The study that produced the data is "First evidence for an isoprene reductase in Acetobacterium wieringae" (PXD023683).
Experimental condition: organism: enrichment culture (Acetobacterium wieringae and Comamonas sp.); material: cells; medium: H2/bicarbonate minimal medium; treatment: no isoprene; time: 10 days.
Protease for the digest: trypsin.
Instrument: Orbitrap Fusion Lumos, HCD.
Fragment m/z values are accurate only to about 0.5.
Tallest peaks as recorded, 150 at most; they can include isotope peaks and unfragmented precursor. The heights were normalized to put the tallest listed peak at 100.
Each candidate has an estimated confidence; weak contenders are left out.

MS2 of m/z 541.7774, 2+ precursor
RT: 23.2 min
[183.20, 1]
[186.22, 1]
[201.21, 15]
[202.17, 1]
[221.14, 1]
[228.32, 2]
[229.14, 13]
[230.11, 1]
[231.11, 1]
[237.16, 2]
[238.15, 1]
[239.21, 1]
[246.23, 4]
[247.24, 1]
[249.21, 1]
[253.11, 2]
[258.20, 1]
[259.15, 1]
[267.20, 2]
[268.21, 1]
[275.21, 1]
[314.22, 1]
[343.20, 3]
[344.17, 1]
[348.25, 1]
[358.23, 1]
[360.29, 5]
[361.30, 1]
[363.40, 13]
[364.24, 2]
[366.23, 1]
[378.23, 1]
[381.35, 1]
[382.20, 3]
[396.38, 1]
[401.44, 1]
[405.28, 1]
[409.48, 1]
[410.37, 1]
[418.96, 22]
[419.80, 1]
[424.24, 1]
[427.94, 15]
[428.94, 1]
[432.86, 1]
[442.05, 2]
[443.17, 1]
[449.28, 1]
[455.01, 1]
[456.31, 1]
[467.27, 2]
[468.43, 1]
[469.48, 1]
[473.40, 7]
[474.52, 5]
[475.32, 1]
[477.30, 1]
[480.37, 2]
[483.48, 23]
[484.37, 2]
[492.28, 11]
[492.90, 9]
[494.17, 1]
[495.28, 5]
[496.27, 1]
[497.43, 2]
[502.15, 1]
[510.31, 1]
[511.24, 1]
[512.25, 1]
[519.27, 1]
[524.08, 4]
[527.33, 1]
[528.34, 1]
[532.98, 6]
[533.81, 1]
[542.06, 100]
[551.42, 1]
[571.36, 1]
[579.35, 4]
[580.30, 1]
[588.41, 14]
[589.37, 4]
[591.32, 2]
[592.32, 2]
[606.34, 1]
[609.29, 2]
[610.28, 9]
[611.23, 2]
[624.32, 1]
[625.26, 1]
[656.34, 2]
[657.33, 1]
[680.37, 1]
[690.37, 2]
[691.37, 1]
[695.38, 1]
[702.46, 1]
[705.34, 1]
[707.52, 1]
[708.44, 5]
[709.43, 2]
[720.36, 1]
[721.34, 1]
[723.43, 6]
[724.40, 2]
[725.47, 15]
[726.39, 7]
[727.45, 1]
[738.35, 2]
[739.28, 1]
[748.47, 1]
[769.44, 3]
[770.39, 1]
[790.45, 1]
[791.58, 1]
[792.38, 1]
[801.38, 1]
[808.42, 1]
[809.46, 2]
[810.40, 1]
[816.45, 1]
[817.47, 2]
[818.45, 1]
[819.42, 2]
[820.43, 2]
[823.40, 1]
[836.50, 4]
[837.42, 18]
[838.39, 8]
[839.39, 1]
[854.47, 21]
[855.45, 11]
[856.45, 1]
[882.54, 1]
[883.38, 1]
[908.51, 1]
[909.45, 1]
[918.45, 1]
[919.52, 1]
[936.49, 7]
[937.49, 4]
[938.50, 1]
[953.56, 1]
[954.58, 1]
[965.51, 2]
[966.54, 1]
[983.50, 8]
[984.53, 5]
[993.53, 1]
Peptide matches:
  VEEHDINVK 0.99
Mods: none
Formula: C46H75N13O17
Calculated mass: 1081.5404 Da
Mass error: -0.1 ppm
Intensity explained: 49%
Backbone bonds with an ion: 8 of 8
Residues whose order the peaks leave open: none
Peak labels: a2 (201.21), b2 (229.14), y2 (246.23), y3-NH3 (343.20), b3 (358.23), y3 (360.29), y3 13C (361.30), y6^2 (363.40), y7^2 (427.94), a4 (467.27), y4 (473.40), b4-H2O (477.30), y8^2 (492.28), b4 (495.28), b4 13C (496.27), precursor-H2O^2 (532.98), y5-NH3 (571.36), y5 (588.41), y5 13C (589.37), b5 (610.28), b5 13C (611.23), b6-H2O (705.34), y6-NH3 (708.44), y6-NH3 13C (709.43), b6 (723.43), b6 13C (724.40), y6 (725.47), y6 13C (726.39), a7 (809.46), b7-H2O (819.42), y7-H2O (836.50), b7 (837.42), b7 13C (838.39), y7 (854.47), y7 13C (855.45), b8-H2O (918.45), b8 (936.49), b8 13C (937.49), y8-H2O (965.51), y8 (983.50), y8 13C (984.53)